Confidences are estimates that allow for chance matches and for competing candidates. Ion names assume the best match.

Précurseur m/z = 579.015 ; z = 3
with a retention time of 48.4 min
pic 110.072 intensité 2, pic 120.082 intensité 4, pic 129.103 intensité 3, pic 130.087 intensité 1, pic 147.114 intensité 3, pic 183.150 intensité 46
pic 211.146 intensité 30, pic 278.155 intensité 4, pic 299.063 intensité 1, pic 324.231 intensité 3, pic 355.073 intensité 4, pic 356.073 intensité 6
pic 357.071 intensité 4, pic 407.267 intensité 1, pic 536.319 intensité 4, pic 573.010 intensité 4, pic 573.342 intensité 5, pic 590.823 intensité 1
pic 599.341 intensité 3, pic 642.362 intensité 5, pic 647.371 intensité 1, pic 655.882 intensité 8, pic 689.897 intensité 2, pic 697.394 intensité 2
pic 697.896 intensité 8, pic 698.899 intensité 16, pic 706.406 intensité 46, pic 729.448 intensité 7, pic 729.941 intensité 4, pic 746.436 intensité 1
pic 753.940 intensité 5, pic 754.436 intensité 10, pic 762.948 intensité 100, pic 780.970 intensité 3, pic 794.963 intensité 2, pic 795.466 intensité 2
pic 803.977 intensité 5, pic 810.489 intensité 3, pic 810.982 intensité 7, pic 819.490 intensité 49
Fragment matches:
imm H: 110.07
y1-18: 129.10
y1-17: 130.09
y1: 147.11
a2: 183.15
b2: 211.15
y2: 278.16
b3: 324.23
b4-18: 407.27
parent-18^3: 573.01
parent-17^3: 573.34
y10-17^2: 590.82
y10^2: 599.34
y11-17^2: 647.37
y11^2: 655.88
y12-18^2: 697.39
y12-17^2: 697.90
y12^2: 706.41
b13^2: 729.45
y13-18^2: 753.94
y13-17^2: 754.44
y13^2: 762.95
b14^2: 794.96
b14^2 iso1: 795.47
y14-18^2: 810.49
y14-17^2: 810.98
y14^2: 819.49
Candidate: PLITITVRGRNVHMK, probability 0.99
PTMs: none
Chemical formula: C76H135N25O19S
Explained intensity: 86%
Cleavages seen: 7 of 14
Protein match: Endoplasmic reticulum aminopeptidase 1 (ERAP1, Q9NZ08)
Stretches of unproven order: T6-H13

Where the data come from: Source organism: Homo sapiens. For these spectra the fragmentation method was HCD.